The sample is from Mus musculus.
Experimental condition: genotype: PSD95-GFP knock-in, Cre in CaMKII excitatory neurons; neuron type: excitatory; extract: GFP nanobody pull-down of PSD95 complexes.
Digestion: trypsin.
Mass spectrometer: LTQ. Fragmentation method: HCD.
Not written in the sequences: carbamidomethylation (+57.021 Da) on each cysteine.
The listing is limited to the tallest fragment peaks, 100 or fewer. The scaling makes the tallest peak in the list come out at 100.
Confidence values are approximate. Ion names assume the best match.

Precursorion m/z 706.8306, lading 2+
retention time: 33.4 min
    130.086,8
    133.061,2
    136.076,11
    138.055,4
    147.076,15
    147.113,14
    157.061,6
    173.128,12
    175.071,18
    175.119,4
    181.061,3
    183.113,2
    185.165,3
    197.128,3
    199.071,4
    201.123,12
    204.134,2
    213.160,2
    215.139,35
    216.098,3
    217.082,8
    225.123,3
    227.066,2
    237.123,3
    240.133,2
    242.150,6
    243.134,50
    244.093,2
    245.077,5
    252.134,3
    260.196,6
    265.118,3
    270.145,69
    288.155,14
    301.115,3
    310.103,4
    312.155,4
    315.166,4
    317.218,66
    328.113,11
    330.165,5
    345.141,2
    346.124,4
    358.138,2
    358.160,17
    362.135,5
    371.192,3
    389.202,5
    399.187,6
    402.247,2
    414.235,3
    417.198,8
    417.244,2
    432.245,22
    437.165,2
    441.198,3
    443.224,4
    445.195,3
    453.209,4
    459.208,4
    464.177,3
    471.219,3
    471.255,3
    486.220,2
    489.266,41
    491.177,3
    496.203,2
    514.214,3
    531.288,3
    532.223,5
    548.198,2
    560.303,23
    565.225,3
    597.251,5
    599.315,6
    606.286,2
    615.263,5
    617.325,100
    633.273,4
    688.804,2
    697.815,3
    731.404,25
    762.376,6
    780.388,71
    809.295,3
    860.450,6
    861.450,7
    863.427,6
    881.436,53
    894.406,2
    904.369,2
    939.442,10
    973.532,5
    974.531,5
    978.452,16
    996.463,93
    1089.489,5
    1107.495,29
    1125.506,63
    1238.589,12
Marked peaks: 130.086 = y1-NH3, 136.076 = immonium Y, 147.076 = a2, 147.113 = y1, 157.061 = b2-H2O, 173.128 = int. SL-CO, 175.071 = b2, 183.113 = int. SL-H2O, 199.071 = int. DT-H2O, 201.123 = int. SL, 215.139 = int. LE-CO, 217.082 = int. DT, 225.123 = int. LE-H2O, 227.066 = int. ED-H2O, 237.123 = int. TY-CO, 243.134 = int. LE, 244.093 = int. AGD, 245.077 = int. ED, 260.196 = y2, 265.118 = int. TY, 270.145 = b3-H2O, 288.155 = b3, 301.115 = int. GAGD, 312.155 = int. SLE-H2O, 317.218 = y3, 328.113 = int. EDT-H2O, 330.165 = int. SLE, 346.124 = int. EDT, 358.160 = int. LED, 389.202 = a4, 399.187 = b4-H2O, 414.235 = y4-H2O, 417.198 = b4, 432.245 = y4, 437.165 = int. DTYG, 445.195 = int. SLED, 459.208 = int. LEDT, 471.255 = y5-H2O, 489.266 = y5, 514.214 = b5-H2O, 532.223 = b5, 560.303 = y6, 599.315 = y7-H2O, 615.263 = b6-H2O, 617.325 = y7, 633.273 = b6, 762.376 = y8-H2O, 780.388 = y8, 863.427 = y9-H2O, 881.436 = y9, 978.452 = y10-H2O, 996.463 = y10, 1107.495 = y11-H2O, 1125.506 = y11, 1238.589 = y12
Peptide: SSLEDTYGAGDGLK
Estimated probability: 0.99
Mods: none | Explained intensity: 85% | Cleavages seen: 12 of 13 | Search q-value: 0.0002 | Taxon: Mus musculus | Neutral mass: 1411.647 Da | Order not fixed by the main ion series: none